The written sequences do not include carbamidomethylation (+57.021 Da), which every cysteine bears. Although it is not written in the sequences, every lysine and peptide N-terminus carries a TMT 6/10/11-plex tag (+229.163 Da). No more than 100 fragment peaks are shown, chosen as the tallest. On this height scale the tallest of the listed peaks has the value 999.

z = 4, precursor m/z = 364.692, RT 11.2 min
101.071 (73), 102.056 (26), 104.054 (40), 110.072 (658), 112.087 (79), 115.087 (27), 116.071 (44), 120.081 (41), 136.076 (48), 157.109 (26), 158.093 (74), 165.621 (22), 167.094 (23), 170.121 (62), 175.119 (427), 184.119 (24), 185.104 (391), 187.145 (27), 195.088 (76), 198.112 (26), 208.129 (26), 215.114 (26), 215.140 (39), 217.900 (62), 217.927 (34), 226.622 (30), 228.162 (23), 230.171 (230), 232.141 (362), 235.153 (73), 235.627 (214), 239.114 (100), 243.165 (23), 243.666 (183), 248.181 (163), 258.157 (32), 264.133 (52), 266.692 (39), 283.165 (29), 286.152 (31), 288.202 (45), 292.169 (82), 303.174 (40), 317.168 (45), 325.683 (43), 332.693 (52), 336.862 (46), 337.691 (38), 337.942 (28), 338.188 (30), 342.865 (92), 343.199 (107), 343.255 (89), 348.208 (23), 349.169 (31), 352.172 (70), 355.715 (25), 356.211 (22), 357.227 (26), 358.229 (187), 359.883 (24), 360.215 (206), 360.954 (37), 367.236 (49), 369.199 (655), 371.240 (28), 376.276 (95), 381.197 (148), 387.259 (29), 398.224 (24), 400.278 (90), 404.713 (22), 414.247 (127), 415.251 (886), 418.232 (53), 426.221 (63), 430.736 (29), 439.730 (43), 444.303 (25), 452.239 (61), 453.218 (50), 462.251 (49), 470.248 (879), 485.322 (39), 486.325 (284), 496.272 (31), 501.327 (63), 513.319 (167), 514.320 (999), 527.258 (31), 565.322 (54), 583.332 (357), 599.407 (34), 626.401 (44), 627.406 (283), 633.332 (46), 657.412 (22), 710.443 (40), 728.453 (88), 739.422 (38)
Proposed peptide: HEHQLM(ox)LM(ox)R
Reliability: very likely
Competing matches: -
Modifications: oxidation on M6 and oxidation on M8 | Bonds covered: 5 of 8 | Protein's organism: Rattus norvegicus | Measured neutral mass: 1454.739 Da | Order not shown by the fragments: L5-M8
Ion assignments: 101.071 is imm(Q), 102.056 is imm(E), 104.054 is imm(M), 110.072 is imm(H), 112.087 is imm(R-NH3), 157.109 is y1-H2O, 158.093 is y1-NH3, 175.119 is y1, 184.119 is b1++, 230.171 is tag ion, 258.157 is y2-CH4SO, 317.168 is b3++, 367.236 is b1, 371.240 is y3-CH4SO, 381.197 is b4++, 496.272 is b2, 633.332 is b3

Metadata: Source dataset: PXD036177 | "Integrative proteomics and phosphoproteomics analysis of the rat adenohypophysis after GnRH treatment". The sample under study is from Rattus norvegicus. The sample: material: adenohypophysis; multiplexed conditions: negative control and GnRH (gonadorelin) treated. Proteins were subjected to digestion with trypsin. How were the spectra acquired? On Q Exactive HF, using HCD.